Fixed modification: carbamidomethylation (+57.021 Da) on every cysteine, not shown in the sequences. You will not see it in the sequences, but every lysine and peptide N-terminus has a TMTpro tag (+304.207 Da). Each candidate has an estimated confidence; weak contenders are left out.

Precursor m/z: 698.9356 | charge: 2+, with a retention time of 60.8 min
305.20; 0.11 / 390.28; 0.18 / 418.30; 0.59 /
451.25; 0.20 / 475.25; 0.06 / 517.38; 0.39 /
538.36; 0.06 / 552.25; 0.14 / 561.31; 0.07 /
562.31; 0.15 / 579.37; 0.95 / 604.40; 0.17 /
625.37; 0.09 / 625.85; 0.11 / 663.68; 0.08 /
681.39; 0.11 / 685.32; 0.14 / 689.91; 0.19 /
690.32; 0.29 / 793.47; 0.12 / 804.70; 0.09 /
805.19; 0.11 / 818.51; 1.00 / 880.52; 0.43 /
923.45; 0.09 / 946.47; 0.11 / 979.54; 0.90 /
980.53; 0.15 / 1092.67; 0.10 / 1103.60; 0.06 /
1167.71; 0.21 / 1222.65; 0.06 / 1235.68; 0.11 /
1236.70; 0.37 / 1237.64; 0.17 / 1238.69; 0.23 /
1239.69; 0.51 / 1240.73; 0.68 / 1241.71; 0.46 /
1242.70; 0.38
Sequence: IVSVDQK, 0.99
Molecular formula: C50[13C]14H111N11[15N]4O18
Explained intensity: 54%
Observed mass: 1395.857 Da
Stretches of unproven order: V4-D5
Identified fragments:
305.20; 0.11 [n/a] / 390.28; 0.18 [a1+] / 418.30; 0.59 [b1+] /
451.25; 0.20 [y1+] / 475.25; 0.06 [n/a] / 517.38; 0.39 [b2+] /
538.36; 0.06 [n/a] / 552.25; 0.14 [n/a] / 561.31; 0.07 [y2-H2O+] /
562.31; 0.15 [y2-NH3+] / 579.37; 0.95 [y2+] / 604.40; 0.17 [b3+] /
625.37; 0.09 [n/a] / 625.85; 0.11 [n/a] / 663.68; 0.08 [n/a] /
681.39; 0.11 [n/a] / 685.32; 0.14 [n/a] / 689.91; 0.19 [precursor-H2O++] /
690.32; 0.29 [n/a] / 793.47; 0.12 [y4+] / 804.70; 0.09 [n/a] /
805.19; 0.11 [n/a] / 818.51; 1.00 [b5+] / 880.52; 0.43 [y5+] /
923.45; 0.09 [n/a] / 946.47; 0.11 [b6+] / 979.54; 0.90 [y6+] /
980.53; 0.15 [y6+ isotope] / 1092.67; 0.10 [n/a] / 1103.60; 0.06 [n/a] /
1167.71; 0.21 [n/a] / 1222.65; 0.06 [n/a] / 1235.68; 0.11 [n/a] /
1236.70; 0.37 [n/a] / 1237.64; 0.17 [n/a] / 1238.69; 0.23 [n/a] /
1239.69; 0.51 [n/a] / 1240.73; 0.68 [n/a] / 1241.71; 0.46 [n/a] /
1242.70; 0.38 [n/a]

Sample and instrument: The biological source of the sample is Streptomyces formicae. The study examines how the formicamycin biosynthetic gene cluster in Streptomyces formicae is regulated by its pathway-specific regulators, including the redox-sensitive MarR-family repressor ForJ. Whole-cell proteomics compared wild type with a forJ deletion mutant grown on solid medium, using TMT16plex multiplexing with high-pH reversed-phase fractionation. The sample: material: whole-cell biomass; medium: SFM agar; time: 5 days growth. Proteolytic enzyme: trypsin. Mass spectrometer: Orbitrap Eclipse. Fragmentation method: CID. Low-resolution MS/MS; allow 0.5 m/z on fragment masses.